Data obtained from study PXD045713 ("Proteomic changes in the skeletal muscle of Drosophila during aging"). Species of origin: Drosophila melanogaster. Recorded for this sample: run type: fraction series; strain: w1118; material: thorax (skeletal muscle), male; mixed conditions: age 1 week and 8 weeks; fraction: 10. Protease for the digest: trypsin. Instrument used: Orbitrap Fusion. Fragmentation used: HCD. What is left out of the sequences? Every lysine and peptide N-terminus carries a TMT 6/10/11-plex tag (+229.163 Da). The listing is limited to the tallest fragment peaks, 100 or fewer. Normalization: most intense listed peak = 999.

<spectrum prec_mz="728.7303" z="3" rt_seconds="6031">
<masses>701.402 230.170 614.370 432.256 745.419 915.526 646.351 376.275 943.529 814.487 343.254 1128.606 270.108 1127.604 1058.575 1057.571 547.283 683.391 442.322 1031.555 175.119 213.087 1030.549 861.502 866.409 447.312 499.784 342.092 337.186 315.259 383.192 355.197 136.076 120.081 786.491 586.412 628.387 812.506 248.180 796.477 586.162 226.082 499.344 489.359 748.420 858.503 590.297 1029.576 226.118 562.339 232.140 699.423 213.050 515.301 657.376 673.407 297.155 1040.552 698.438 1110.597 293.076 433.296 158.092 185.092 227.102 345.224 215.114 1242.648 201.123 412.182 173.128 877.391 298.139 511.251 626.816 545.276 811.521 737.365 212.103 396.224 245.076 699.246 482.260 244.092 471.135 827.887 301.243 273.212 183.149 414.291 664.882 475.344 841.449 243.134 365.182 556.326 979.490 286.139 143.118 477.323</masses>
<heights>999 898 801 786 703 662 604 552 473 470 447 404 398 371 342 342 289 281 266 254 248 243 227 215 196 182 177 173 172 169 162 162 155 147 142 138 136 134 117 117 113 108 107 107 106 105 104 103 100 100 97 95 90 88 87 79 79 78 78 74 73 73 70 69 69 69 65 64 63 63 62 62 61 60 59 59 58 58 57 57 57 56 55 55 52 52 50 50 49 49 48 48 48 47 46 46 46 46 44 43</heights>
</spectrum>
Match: IVGDSLENPDGLVVDSIGR - almost certain
Mods: only the fixed ones; Theoretical neutral mass: 2183.1637 Da; Matched intensity: 69%; Bonds covered: 18 of 18; Protein: IP21864p (Lrp4, B5X533); Residues: 1294-1312; Organism: Drosophila melanogaster; Observed mass: 2183.169 Da; Residues the ladder does not order: none
Fragment ions:
* 175.12 = y1
* 232.14 = y2
* 345.22 = y3
* 432.26 = y4
* 547.28 = y5
* 646.35 = y6
* 745.42 = y7
* 858.50 = y8
* 915.53 = y9
* 1030.55 = y10
* 1127.60 = y11
* 343.25 = b1
* 442.32 = b2
* 499.34 = b3
* 614.37 = b4
* 701.40 = b5
* 814.49 = b6
* 943.53 = b7
* 1057.57 = b8
* 158.09 = y1-NH3
* 215.11 = y2-NH3
* 683.39 = b5-H2O
* 796.48 = b6-H2O
* 1040.55 = b8-NH3
* 315.26 = a1
* 673.41 = a5
* 786.49 = a6
* 1029.58 = a8
* 173.13 = internal SL-CO
* 185.09 = internal PD-CO
* 201.12 = internal SL
* 212.10 = internal NP
* 213.09 = internal PD
* 226.08 = internal EN-H2O
* 243.13 = internal LE
* 244.09 = internal EN
* 270.11 = internal PDG
* 286.14 = internal DGL
* 383.19 = internal PDGL
* 482.26 = internal PDGLV
* 230.17 = intact tag
* 1031.56 = y10 iso1
* 1058.58 = b8 iso1
* 1128.61 = y11 iso1